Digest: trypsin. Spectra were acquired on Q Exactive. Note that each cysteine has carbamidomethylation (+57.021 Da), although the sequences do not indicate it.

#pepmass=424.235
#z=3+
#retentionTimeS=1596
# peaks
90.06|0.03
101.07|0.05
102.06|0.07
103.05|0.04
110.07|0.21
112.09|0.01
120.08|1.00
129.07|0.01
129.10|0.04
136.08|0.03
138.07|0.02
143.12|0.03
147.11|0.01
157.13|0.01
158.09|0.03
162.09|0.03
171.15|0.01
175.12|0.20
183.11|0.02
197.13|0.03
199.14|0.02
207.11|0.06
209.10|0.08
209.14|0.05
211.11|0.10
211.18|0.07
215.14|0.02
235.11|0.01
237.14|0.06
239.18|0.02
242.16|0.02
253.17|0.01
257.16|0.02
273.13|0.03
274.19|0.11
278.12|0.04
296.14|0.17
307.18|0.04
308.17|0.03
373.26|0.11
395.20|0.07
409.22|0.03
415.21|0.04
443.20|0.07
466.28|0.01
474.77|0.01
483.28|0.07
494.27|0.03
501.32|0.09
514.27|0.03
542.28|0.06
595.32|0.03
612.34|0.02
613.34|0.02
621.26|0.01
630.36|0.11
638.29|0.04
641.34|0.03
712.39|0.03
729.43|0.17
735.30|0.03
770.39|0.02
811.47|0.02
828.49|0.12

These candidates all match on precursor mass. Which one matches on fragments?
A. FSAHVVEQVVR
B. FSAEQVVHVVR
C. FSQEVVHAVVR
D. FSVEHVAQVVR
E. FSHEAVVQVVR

Answer: A

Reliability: 0.99
Assigned peaks:
- imm. Q, 101.07
- imm. E, 102.06
- imm. H, 110.07
- imm. R-NH3, 112.09
- imm. F, 120.08
- y1-NH3, 158.09
- internal VV-CO, 171.15
- y1, 175.12
- internal VV, 199.14
- a2, 207.11
- internal AH, 209.10
- internal HV-CO, 209.14
- b2, 235.11
- internal HV, 237.14
- y2-NH3, 257.16
- y2, 274.19
- internal SAH-H2O, 278.12
- internal SAH, 296.14
- internal AHV, 308.17
- y3, 373.26
- internal SAHV, 395.20
- a4, 415.21
- b4, 443.20
- y8-NH3++, 474.77
- y8++, 483.28
- y4, 501.32
- a5, 514.27
- b5, 542.28
- y5-H2O, 612.34
- y5, 630.36
- b6, 641.34
- y6-NH3, 712.39
- y6, 729.43
- b7, 770.39
- y7-NH3, 811.47
- y7, 828.49